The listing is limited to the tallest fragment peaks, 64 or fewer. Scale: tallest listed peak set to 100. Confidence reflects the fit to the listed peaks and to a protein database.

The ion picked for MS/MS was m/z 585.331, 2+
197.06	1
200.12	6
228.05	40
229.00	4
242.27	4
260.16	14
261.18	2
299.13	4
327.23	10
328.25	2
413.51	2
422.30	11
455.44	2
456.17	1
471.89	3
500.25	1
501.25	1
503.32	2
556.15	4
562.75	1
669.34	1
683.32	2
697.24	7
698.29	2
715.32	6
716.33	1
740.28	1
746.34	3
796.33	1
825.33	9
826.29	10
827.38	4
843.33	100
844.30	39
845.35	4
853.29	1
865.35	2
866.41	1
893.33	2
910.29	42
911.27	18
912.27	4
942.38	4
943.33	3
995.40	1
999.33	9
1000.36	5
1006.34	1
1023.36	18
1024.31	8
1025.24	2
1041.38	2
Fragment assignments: [(200.12, "a2"), (228.05, "b2"), (260.16, "y2"), (299.13, "a3"), (327.23, "b3"), (422.30, "y7^2+"), (471.89, "y8^2+"), (746.34, "y6"), (825.33, "y7-H2O"), (826.29, "y7-NH3"), (827.38, "y7-NH3 isotope"), (843.33, "y7"), (844.30, "y7 isotope"), (910.29, "b8"), (911.27, "b8 isotope"), (942.38, "y8"), (943.33, "y8 isotope"), (999.33, "y9"), (1000.36, "y9 isotope"), (1023.36, "b9"), (1024.31, "b9 isotope")]
Suggested sequence: [Carbamidomethyl]-LGVPSRNEIK (confidence 0.85)
Formula: C50H88N16O16
Bonds covered: 6 of 9
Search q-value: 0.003
Protein: Polyhydroxyalkanoate granule-associated protein GA2 (PP_5007, Q88D21)
Residues: 106-115
Organism: Pseudomonas putida
Precursor neutral mass: 1168.647 Da

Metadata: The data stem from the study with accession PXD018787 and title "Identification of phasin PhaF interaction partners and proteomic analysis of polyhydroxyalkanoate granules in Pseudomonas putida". The sample was prepared from Pseudomonas putida KT2440. The proteins had been digested by trypsin. Fragmentation was carried out by CID, with LTQ Orbitrap Velos as the instrument. Expect fragment mass errors of up to 0.5 m/z.